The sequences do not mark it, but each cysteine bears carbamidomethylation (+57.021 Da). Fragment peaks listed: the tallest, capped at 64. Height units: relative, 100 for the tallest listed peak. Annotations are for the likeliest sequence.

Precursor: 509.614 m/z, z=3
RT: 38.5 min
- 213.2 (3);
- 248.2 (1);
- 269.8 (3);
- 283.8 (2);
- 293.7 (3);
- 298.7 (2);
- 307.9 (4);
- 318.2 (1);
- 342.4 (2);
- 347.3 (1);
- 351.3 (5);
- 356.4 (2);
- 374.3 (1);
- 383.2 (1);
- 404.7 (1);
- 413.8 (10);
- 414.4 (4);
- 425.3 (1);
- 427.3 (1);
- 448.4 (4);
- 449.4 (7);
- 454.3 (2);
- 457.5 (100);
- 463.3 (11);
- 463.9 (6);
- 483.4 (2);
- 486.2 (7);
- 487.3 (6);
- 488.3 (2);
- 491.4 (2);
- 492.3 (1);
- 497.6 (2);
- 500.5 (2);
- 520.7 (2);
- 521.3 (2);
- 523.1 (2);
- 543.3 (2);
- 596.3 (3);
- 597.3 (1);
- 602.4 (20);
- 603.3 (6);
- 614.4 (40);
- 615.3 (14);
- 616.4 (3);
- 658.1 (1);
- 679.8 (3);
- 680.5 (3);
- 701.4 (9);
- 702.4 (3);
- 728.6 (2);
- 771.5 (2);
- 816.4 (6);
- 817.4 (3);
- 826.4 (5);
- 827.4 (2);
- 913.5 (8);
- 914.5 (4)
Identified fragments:
m/z 602.4: y5
m/z 701.4: y6
m/z 351.3: y6++
m/z 816.4: y7
m/z 913.5: y8
m/z 457.5: y8++
m/z 679.8: y12++
m/z 728.6: y13++
m/z 483.4: b5
m/z 614.4: b6
m/z 826.4: b8
m/z 413.8: b8++
m/z 463.3: b9++
m/z 520.7: b10++
m/z 596.3: b6-H2O
m/z 597.3: b6-H2O M+1
m/z 603.3: y5 M+1
m/z 615.3: b6 M+1
m/z 702.4: y6 M+1
m/z 817.4: y7 M+1
m/z 827.4: b8 M+1
m/z 914.5: y8 M+1
Possible sequences:
1. APKVSMPDVDLNLK, 0.99
Modifications: none | Formula: C67H115N17O21S | Matched intensity: 74% | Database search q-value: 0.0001 | Neutral mass: 1525.820 Da | Order not fixed by the main ion series: K3-S5, L11-K14

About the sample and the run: Sample conditions: run type: standard; material: synthetic tryptic peptide pool. Instrument used: Orbitrap Fusion ETD. Fragmentation used: CID. Fragments were measured at unit resolution, so match them within 0.5 m/z. Sample: chemically synthesised peptides.